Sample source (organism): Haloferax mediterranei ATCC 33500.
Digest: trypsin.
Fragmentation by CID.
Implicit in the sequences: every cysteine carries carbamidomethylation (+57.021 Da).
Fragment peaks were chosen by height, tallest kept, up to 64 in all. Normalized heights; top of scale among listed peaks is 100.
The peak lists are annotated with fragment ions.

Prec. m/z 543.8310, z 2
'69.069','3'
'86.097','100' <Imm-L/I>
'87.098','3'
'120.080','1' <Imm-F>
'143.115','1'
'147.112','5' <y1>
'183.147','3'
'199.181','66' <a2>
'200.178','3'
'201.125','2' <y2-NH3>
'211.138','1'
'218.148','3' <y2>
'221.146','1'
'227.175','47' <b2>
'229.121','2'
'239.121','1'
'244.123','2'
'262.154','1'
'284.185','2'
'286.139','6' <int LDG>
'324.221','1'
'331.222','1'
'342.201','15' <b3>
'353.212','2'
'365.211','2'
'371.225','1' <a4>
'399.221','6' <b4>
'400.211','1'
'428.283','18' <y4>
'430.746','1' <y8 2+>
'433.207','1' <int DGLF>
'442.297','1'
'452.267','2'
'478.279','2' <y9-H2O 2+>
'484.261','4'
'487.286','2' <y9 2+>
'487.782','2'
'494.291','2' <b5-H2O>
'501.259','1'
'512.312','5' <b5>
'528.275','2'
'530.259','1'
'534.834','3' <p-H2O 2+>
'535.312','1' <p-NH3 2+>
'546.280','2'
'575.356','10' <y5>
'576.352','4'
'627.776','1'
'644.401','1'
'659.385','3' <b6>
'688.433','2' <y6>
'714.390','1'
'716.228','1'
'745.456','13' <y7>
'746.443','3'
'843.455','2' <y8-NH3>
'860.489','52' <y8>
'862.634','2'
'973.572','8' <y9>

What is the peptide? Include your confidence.
ILDGLFPIAK (prob. 0.99)

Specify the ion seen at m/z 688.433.
At m/z 688.433 the ion is y6, which denotes the last 6 residues (LFPIAK), charge 1+.

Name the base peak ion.
Ion: Imm-L/I. m/z: 86.097. Corresponds to the immonium ion of leucine or isoleucine.